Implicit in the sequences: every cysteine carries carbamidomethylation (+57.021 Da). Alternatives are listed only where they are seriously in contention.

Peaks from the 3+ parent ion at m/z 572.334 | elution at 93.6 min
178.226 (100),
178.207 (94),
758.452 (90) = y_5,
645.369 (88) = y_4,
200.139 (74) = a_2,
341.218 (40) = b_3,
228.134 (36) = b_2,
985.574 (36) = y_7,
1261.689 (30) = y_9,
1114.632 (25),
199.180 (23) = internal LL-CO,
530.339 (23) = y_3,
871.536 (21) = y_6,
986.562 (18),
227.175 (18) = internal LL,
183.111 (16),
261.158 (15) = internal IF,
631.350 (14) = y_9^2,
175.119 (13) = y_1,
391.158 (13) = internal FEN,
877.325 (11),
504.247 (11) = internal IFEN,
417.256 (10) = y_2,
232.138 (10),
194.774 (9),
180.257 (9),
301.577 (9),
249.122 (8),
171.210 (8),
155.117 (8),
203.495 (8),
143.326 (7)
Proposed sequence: NLLIFENLIDLK(+114.04)R
Estimated probability: 99%
Competing matches: n/a
Modified residues: a diglycine remnant of ubiquitin on K12; Formula: C78H131N21O22; Matched intensity: 62%

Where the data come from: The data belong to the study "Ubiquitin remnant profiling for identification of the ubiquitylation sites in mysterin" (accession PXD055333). Species: Homo sapiens. Conditions of this sample: strain: HEK293T; material: cells; genotype: mysterin ATPase mutant (K2426A/K2775A) overexpression; extract: K-ε-GG ubiquitin remnant peptide enrichment. For digestion, trypsin was used. Instrument used: Orbitrap Fusion Lumos. Fragmentation used: HCD.